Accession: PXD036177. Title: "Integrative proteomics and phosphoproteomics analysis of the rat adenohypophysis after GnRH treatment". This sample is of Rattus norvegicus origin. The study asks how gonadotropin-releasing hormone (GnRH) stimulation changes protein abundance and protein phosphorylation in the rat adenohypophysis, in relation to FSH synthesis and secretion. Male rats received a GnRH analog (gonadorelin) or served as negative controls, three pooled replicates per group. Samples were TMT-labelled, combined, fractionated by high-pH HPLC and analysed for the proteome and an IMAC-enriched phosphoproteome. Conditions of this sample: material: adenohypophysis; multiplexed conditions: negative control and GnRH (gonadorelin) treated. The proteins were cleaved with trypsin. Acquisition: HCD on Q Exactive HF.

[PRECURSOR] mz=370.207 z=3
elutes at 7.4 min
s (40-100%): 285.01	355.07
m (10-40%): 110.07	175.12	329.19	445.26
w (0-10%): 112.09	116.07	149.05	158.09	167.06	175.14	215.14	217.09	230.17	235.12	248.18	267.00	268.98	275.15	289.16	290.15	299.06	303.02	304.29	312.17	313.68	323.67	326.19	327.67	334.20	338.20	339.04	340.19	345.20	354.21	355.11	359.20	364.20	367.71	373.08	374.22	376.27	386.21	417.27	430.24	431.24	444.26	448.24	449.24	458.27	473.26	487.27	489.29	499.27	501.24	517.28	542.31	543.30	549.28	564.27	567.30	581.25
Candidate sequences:
#1 [TMT6plex]-SGAPHTPGR | 0.99
Formula: C44[13C]4H78N15[15N]O14; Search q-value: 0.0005; Source protein: Cell death-inducing p53-target protein 1 (Cdip1, Q5U2U6); Taxon: Rattus norvegicus; Measured neutral mass: 1107.599 Da
Assigned peaks: immonium H 110.07 | b3 445.26 | y1 175.12 | y3 329.19 | y4 430.24 | cleaved tag 230.17 | p-H2O 3+ 364.20 | b4 542.31 | a3 417.27 | y1-NH3 158.09 | b5 2+ 340.19 | immonium R-NH3 112.09 | b2 374.22 | y5-H2O 2+ 275.15 | y3-NH3 312.17 | y5 567.30 | y6-H2O 2+ 323.67